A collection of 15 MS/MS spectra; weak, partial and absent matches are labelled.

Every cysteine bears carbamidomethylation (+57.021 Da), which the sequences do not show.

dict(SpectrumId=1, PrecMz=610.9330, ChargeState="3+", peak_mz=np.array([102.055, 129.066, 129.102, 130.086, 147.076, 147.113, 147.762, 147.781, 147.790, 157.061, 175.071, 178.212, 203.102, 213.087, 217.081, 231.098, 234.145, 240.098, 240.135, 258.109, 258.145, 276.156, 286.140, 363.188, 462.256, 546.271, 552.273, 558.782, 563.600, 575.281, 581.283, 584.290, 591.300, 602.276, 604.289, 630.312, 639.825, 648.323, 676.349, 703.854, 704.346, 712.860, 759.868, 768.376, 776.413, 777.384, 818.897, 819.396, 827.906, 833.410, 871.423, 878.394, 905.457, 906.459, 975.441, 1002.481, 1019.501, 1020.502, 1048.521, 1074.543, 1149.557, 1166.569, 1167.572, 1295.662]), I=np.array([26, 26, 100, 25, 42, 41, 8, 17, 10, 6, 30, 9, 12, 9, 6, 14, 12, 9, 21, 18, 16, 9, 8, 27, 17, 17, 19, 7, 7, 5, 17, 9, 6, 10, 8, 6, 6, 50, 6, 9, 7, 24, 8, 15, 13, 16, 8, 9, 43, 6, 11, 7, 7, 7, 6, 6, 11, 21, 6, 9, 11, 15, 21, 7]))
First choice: [Acetyl]-E[Glu->pyro-Glu]SS[Phospho]EKENFKEGVESK (0.60); [Acetyl]-E[Glu->pyro-Glu]S[Phospho]SEKENFKEGVESK (0.35)
Too few site-determining ions to place the modification firmly.
Neutral mass: 1829.777 Da
Marked peaks for the leading candidate: y1 147.113, y2 234.145, y3 363.188, y4 462.256, y6 648.323, y7 776.413, y10 1166.569, y1-H2O 129.102, y1-NH3 130.086, y6-H2O 630.312, y8-NH3 906.459, y9-NH3 1020.502, y10-NH3++ 575.281, a2 213.087, internal-EGV 286.140, imm E 102.055, y10 iso1 1167.572

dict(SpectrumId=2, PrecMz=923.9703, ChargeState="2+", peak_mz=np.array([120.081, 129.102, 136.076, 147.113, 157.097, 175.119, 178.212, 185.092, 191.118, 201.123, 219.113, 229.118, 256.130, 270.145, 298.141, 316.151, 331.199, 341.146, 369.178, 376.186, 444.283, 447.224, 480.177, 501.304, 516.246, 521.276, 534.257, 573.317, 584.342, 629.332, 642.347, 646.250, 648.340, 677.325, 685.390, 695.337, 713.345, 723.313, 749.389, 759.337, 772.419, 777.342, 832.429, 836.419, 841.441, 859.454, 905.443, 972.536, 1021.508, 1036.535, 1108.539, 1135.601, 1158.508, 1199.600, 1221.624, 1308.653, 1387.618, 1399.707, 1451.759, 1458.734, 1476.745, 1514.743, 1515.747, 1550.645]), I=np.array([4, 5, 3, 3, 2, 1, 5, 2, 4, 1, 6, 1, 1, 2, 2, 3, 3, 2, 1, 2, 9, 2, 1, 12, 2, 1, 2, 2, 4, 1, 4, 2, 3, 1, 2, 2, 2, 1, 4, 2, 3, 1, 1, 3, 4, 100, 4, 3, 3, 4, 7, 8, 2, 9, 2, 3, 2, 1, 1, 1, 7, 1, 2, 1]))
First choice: AFIDSIYISSTM[Oxidation]GPSIK via the M+1 peak (0.99)
Modifications: oxidation on M12
Calculated mass: 1844.9230 Da
Neutral mass: 1845.926 Da (M+1 peak)
Marked peaks: y1 147.113, y4 444.283, y5 501.304, y6 648.340, y7 749.389, y8 836.419, y10 1036.535, y11 1199.600, y13 1399.707, y14 1514.743, b2 219.113, b4 447.224, b5 534.257, y1-H2O 129.102, y6-CH4SO 584.342, y7-CH4SO 685.390, y8-CH4SO 772.419, y9-CH4SO 859.454, y10-CH4SO 972.536, y11-CH4SO 1135.601, b5-H2O 516.246, b6-H2O 629.332, a2 191.118, internal-IDS-H2O 298.141, internal-IDS 316.151, internal-FID 376.186, imm F 120.081, imm Y 136.076, y14 iso1 1515.747

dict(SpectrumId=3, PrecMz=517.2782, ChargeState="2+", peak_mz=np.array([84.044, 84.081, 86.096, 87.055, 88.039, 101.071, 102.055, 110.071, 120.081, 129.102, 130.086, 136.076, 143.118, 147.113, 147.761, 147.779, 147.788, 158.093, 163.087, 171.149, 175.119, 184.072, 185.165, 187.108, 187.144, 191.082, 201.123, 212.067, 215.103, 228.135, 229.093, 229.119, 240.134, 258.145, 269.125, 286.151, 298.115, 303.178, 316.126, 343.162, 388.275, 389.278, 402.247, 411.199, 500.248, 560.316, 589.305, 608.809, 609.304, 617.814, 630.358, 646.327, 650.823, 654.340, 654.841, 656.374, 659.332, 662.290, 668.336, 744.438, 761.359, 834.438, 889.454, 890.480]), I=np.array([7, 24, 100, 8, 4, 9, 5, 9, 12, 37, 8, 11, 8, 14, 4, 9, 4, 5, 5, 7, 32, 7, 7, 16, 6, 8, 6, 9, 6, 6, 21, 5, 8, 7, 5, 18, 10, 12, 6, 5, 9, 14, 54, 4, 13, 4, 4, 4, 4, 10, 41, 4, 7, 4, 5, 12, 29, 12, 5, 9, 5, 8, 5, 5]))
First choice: not identified
Neutral mass: 1032.542 Da

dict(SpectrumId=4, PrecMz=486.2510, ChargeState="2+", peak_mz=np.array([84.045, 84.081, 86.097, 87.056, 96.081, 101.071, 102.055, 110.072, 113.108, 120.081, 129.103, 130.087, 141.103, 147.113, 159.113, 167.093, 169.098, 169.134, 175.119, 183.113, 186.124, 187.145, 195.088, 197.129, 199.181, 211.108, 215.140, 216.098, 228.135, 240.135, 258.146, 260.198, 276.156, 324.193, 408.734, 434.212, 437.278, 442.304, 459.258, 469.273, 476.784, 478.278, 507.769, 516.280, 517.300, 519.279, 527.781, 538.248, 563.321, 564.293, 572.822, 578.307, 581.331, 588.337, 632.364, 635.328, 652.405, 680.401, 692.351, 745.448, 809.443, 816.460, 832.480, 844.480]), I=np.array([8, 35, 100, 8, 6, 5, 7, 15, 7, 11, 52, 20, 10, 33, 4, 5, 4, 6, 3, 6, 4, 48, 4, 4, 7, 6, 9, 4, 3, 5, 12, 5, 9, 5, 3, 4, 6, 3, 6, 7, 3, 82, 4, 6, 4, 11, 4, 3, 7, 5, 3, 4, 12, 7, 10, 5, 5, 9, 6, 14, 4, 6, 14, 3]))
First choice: [Glu->pyro-Glu]-EN[Deamidated]ILKEN[Deamidated]K (0.85)
Modifications: cyclisation to pyroglutamate on the N-terminus, deamidation on N2 and deamidation on N7
Calculated mass: 970.4971 Da
Neutral mass: 970.487 Da
Marked peaks: y1 147.113, y4 519.279, y5 632.364, y6 745.448, b5 581.331, y1-H2O 129.103, y1-NH3 130.087, b5-H2O 563.321, a1 84.045, imm K-NH3 84.081, imm L/I 86.097, imm E 102.055

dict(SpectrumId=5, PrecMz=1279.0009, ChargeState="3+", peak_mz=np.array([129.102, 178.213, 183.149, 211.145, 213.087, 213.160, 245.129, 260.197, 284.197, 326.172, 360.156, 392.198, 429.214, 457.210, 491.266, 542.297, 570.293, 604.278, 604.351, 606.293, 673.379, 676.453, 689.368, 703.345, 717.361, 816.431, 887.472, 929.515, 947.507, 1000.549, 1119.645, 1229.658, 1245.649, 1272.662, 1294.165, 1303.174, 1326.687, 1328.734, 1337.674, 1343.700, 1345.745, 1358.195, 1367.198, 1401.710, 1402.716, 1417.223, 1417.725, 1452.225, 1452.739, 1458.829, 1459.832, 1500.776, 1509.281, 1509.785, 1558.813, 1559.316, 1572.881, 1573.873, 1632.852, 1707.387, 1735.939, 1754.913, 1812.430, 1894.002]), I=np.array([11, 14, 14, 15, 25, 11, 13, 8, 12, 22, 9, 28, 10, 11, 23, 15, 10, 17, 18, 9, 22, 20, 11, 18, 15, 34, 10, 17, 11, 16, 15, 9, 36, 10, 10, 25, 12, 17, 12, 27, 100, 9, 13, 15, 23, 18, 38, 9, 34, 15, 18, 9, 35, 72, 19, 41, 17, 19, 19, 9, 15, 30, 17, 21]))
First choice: not identified
Neutral mass: 3833.981 Da

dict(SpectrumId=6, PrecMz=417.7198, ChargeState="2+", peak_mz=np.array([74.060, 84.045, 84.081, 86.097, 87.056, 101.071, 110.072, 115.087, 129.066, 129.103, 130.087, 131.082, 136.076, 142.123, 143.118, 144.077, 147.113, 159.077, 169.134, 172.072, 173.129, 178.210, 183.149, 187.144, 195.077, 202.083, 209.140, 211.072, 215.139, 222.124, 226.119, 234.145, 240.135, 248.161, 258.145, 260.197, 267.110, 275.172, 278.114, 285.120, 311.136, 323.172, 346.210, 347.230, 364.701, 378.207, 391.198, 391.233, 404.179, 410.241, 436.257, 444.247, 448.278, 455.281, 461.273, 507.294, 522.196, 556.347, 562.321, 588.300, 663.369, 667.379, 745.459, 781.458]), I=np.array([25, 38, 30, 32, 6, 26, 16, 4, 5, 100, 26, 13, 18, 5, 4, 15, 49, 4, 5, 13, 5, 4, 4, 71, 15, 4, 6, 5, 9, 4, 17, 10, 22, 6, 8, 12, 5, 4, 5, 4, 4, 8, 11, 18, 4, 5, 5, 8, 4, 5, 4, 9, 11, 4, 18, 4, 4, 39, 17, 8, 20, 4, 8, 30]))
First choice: [Acetyl]-QNTTSIK via the M+1 peak (0.90)
Modifications: acetylation on the N-terminus
Calculated mass: 832.4290 Da
Neutral mass: 833.425 Da (M+1 peak)
Marked peaks: y1 147.113, y2 260.197, y3 347.230, y4 448.278, y6 663.369, b2 285.120, y1-H2O 129.103, y1-NH3 130.087, b2-H2O 267.110, internal-NTTS 404.179, imm T 74.060, imm Q-NH3 84.045, imm K-NH3 84.081, imm L/I 86.097, imm N 87.056, imm Q 101.071

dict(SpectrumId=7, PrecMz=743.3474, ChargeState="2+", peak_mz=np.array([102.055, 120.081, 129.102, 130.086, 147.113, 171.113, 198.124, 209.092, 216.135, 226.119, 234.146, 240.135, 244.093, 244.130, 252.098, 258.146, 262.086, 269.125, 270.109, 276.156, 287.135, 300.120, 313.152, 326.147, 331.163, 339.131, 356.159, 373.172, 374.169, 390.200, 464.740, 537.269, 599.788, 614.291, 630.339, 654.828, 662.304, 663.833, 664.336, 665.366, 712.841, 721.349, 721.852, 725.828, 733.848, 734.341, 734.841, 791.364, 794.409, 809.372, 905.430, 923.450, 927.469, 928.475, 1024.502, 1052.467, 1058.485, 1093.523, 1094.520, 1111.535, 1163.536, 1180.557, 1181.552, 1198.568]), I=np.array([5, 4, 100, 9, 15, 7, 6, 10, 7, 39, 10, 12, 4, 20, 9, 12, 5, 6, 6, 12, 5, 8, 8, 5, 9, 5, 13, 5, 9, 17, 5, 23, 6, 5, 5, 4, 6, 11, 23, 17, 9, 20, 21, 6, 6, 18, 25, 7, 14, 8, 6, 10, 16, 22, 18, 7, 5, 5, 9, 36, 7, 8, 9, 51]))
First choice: [Acetyl]-DKSSTEEKFNEK via the M+2 peak (0.90)
Modifications: acetylation on the N-terminus
Calculated mass: 1482.6838 Da
Neutral mass: 1484.680 Da (M+2 peak)
Marked peaks: y1 147.113, y2 276.156, y3 390.200, y4 537.269, y5 665.366, y6 794.409, y7 923.450, y8 1024.502, y9 1111.535, y10 1198.568, y10++ 599.788, y11++ 663.833, b3 373.172, b9 1094.520, y1-H2O 129.102, y1-NH3 130.086, y7-H2O 905.430, y9-H2O 1093.523, y10-H2O 1180.557, y10-NH3 1181.552, y11-H2O++ 654.828, a2 258.146, prec-NH3++ 733.848, imm E 102.055, imm F 120.081, y11++ iso1 664.336, prec-NH3++ iso1 734.341, prec-NH3++ iso2 734.841

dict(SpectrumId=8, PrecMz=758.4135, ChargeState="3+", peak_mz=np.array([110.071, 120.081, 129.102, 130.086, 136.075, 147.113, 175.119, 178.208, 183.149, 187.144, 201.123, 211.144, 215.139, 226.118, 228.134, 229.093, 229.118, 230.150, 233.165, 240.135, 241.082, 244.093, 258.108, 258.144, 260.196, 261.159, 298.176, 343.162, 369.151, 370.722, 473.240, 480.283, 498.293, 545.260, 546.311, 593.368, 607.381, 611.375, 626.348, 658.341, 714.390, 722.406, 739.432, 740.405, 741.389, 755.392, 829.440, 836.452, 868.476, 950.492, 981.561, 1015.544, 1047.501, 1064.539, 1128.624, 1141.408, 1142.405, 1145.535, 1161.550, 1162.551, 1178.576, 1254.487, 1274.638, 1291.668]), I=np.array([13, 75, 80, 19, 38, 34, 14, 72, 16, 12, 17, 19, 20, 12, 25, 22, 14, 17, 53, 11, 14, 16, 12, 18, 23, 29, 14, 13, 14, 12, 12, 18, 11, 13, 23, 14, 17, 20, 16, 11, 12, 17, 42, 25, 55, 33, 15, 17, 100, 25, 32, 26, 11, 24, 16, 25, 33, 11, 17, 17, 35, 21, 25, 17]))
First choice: IPISSIQEILNNNNDSFLIK via the M+1 peak (0.90)
Modifications: none
Calculated mass: 2271.2111 Da
Neutral mass: 2272.219 Da (M+1 peak)
Marked peaks: y1 147.113, y2 260.196, y3++ 187.144, y5 607.381, y6 722.406, y7 836.452, y8 950.492, y9 1064.539, y10 1178.576, y11 1291.668, b2 211.144, b5 498.293, b6 611.375, b7 739.432, b8 868.476, b9 981.561, y1-H2O 129.102, y1-NH3 130.086, y9-NH3 1047.501, y10-NH3 1161.550, y11-NH3 1274.638, b5-H2O 480.283, b6-H2O 593.368, a2 183.149, internal-IS 201.123, internal-LN 228.134, internal-NN 229.093, internal-FL-CO 233.165, internal-QE 258.108, internal-FL 261.159, internal-PIS 298.176, internal-PISSIQ 626.348, imm F 120.081, y10-NH3 iso1 1162.551

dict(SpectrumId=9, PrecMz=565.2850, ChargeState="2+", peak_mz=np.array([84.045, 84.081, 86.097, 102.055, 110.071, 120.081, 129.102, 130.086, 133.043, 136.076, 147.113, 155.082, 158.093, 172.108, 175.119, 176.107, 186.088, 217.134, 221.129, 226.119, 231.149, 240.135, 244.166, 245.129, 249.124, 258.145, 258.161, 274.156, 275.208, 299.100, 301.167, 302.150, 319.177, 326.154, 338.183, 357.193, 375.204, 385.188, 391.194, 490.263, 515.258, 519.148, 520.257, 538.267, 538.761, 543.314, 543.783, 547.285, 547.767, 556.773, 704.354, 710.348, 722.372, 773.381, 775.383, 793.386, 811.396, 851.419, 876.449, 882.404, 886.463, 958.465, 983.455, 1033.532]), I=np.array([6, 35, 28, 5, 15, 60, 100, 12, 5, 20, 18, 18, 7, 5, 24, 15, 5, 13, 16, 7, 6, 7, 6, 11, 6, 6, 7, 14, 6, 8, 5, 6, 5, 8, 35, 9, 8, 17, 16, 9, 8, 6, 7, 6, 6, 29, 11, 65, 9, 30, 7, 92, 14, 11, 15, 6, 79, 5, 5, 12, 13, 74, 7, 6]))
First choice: unassigned
Neutral mass: 1128.555 Da

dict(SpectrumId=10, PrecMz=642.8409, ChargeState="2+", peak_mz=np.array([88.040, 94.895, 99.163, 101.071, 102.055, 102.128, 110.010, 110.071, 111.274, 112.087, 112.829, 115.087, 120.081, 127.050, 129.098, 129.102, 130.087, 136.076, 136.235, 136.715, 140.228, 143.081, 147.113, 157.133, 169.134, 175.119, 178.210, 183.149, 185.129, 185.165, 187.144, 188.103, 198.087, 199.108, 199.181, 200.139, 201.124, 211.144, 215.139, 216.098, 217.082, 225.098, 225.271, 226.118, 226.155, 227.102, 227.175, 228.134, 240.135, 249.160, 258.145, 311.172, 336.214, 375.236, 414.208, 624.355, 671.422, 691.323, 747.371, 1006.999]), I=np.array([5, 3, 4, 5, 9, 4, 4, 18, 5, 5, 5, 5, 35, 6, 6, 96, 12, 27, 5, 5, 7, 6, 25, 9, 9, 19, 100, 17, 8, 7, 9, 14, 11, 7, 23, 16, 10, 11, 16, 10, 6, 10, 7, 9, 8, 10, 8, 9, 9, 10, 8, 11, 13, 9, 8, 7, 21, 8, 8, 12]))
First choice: none found
Neutral mass: 1283.667 Da

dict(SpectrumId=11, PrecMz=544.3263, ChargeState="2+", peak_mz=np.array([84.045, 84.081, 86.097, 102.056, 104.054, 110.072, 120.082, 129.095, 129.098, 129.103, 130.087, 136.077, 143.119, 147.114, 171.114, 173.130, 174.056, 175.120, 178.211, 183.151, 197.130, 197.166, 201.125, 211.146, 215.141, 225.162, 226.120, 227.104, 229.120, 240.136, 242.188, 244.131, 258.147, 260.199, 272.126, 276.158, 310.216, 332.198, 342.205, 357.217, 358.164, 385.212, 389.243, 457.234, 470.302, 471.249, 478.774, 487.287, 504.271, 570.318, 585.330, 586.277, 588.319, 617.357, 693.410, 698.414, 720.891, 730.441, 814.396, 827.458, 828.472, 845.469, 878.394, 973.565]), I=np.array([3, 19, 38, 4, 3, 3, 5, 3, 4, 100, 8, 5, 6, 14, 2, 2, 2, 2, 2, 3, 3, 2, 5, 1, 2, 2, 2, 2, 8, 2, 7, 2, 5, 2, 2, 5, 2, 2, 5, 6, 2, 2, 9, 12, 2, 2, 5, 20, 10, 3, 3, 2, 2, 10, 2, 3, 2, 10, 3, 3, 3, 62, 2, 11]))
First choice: IKN[Deamidated]LDLKNK via the M+1 peak (0.90)
Modifications: deamidation on N3
Calculated mass: 1085.6445 Da
Neutral mass: 1086.638 Da (M+1 peak)
Marked peaks: y1 147.114, y3 389.243, y5 617.357, y6 730.441, y7 845.469, y8 973.565, y8++ 487.287, b2 242.188, b3 357.217, b4 470.302, b5 585.330, b6 698.414, y1-H2O 129.103, y1-NH3 130.087, y2-NH3 244.131, y7-H2O 827.458, y7-NH3 828.472, y8-NH3++ 478.774, b2-NH3 225.162, internal-N[Deamidated]L-CO 201.125, internal-N[Deamidated]L 229.120, internal-LDL 342.205, internal-N[Deamidated]LDL 457.234, imm K-NH3 84.081, imm L/I 86.097

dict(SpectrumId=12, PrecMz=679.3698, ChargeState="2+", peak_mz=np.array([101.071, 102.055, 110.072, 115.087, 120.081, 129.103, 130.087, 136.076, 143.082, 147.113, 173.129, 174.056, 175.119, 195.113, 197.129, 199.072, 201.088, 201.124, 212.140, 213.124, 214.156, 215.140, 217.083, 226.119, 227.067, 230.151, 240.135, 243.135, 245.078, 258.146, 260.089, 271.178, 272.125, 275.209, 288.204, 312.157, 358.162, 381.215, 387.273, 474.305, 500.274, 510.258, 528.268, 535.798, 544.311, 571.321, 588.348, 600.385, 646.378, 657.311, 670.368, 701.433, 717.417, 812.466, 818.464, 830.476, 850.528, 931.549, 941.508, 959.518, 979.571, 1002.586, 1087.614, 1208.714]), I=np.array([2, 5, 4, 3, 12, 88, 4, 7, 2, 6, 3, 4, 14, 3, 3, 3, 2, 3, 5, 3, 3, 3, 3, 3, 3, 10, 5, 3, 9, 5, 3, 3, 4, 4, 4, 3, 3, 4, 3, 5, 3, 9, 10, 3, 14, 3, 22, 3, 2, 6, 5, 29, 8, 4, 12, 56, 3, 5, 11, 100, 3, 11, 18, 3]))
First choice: no peptide assigned
Neutral mass: 1356.725 Da

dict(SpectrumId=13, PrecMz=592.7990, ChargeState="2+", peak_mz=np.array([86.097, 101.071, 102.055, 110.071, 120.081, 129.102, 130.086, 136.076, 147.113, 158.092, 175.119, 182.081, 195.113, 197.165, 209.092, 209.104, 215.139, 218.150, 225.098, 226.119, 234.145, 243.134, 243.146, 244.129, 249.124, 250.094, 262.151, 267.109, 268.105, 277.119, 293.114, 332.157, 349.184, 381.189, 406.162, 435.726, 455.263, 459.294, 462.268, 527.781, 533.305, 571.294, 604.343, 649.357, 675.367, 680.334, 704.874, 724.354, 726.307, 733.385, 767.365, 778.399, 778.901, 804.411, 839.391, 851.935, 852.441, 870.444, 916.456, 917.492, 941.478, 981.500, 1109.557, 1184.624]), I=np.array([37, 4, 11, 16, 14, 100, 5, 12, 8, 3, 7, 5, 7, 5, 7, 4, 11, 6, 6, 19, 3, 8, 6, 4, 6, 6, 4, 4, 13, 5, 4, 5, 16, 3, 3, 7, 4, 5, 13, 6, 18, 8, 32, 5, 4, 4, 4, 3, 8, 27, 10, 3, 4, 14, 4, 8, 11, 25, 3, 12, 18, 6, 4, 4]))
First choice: N[Deamidated]KAHEAALSSR (0.85); NKAHEAALSSR via the M+1 peak (0.05)
The 1 Da shift has two readings: isotope or deamidation.
Modifications: deamidation on N1
Calculated mass: 1183.5945 Da
Neutral mass: 1183.583 Da
Marked peaks for the leading candidate: y1 175.119, y2 262.151, y3 349.184, y4 462.268, y5 533.305, y6 604.343, y7 733.385, y8 870.444, y8++ 435.726, y9 941.478, b2 244.129, y1-NH3 158.092, y3-NH3 332.157, y8-H2O 852.441, b2-H2O 226.119, internal-AH 209.104, internal-HE 267.109, imm L/I 86.097, imm E 102.055, imm H 110.071

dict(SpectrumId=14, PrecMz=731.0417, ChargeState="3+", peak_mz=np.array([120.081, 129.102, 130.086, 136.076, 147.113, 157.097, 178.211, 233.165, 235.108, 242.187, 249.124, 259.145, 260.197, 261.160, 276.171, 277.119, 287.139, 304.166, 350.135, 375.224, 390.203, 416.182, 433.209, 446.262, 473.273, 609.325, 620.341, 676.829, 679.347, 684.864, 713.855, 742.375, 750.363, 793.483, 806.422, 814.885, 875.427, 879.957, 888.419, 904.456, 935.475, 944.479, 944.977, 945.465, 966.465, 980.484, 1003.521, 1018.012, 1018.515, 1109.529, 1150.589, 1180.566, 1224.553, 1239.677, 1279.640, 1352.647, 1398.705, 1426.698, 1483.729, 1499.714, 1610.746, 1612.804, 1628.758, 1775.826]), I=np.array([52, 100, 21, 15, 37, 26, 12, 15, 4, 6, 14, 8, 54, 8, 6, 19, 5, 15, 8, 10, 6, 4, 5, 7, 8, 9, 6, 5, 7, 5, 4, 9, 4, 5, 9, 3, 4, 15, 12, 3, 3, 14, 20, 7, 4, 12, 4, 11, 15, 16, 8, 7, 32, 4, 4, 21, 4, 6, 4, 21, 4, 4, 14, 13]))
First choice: [Acetyl]-IFEFKDELRDFVYADLK via the M+1 peak (0.99)
Modifications: acetylation on the N-terminus
Calculated mass: 2189.1045 Da
Neutral mass: 2190.103 Da (M+1 peak)
Marked peaks: y1 147.113, y2 260.197, y3 375.224, y4 446.262, y5 609.325, y10 1239.677, y10++ 620.341, y11++ 684.864, y12++ 742.375, y13++ 806.422, y14++ 879.957, y15++ 944.479, y16++ 1018.012, y1-H2O 129.102, y1-NH3 130.086, y2-H2O 242.187, y15-H2O++ 935.475, internal-YAD 350.135, imm F 120.081, imm Y 136.076, y15++ iso1 944.977, y15++ iso2 945.465, y16++ iso1 1018.515

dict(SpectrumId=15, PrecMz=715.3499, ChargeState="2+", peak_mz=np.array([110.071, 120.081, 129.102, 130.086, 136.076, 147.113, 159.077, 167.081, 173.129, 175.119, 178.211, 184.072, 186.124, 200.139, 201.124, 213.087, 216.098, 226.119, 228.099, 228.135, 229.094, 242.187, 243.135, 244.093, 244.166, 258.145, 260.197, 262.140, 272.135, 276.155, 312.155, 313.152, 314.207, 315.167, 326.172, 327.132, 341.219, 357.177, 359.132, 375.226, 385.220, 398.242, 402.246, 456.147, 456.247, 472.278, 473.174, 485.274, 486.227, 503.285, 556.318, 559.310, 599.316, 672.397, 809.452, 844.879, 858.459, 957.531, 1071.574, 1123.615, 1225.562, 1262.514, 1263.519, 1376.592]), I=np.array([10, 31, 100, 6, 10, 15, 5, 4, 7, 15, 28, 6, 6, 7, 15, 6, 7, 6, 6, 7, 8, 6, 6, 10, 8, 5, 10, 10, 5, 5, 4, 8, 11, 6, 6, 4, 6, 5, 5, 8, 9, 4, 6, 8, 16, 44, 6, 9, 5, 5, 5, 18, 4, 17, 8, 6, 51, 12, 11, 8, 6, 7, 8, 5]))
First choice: [Acetyl]-SNN[Deamidated]NVGELSPLDK (0.60); [Acetyl]-SN[Deamidated]NNVGELSPLDK (0.20); [Acetyl]-SNNNVGELSPLDK via the M+1 peak (0.10)
Neutral mass: 1428.685 Da
Marked peaks for the leading candidate: y1 147.113, y2 262.140, y3 375.226, y4 472.278, y5 559.310, y6 672.397, y8 858.459, y9 957.531, y10 1071.574, b2 244.093, y1-H2O 129.102, y1-NH3 130.086, a2 216.098, internal-PLD 326.172

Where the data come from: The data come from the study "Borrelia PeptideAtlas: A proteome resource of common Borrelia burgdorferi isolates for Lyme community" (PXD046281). Sample origin: Borreliella burgdorferi. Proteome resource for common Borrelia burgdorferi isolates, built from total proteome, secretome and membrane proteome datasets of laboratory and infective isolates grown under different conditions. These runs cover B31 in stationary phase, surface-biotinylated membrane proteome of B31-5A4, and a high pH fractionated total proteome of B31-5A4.